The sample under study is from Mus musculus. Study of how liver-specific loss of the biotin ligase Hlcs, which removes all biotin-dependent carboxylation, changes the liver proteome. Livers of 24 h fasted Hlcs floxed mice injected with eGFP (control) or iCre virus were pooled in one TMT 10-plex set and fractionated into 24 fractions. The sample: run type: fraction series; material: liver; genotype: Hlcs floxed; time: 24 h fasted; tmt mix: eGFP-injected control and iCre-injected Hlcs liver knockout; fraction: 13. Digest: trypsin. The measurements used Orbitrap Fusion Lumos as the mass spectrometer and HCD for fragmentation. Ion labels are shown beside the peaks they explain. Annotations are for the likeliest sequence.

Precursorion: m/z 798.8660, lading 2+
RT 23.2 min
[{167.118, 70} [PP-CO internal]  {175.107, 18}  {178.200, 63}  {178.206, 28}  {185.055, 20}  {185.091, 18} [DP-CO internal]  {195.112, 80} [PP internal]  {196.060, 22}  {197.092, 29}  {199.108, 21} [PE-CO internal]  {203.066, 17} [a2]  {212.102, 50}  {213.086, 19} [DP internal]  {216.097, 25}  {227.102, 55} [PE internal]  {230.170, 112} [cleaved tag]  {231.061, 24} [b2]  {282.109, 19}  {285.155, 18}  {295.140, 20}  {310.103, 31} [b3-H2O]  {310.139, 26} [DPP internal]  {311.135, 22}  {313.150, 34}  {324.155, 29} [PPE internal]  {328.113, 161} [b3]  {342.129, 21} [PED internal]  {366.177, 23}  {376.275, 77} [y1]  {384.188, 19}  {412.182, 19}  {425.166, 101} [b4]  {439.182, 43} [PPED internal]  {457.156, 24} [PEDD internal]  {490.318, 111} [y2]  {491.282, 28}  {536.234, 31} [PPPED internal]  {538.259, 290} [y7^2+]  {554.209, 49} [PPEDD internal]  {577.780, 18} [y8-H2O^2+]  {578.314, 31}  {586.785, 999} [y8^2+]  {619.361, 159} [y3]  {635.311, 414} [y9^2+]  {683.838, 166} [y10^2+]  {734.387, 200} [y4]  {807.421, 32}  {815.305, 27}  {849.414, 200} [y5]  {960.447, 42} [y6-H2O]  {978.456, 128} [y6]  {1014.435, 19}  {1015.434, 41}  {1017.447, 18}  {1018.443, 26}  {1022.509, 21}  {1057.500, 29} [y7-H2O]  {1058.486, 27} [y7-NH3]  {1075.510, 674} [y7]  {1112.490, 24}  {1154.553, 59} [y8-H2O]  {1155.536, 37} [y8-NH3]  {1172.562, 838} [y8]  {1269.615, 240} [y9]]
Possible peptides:
* DDPPPPEDDENK[+229.1629] [confident]
Modifications: a TMT 6/10/11-plex tag on K12; Molecular formula: C64[13C]4H102N15[15N]O28; Precursor mass error: +1.3 ppm; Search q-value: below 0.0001; Source protein: S-phase kinase-associated protein 1 (Skp1, Q9WTX5); Protein positions: 67-78; Species: Mus musculus; Neutral mass: 1595.717 Da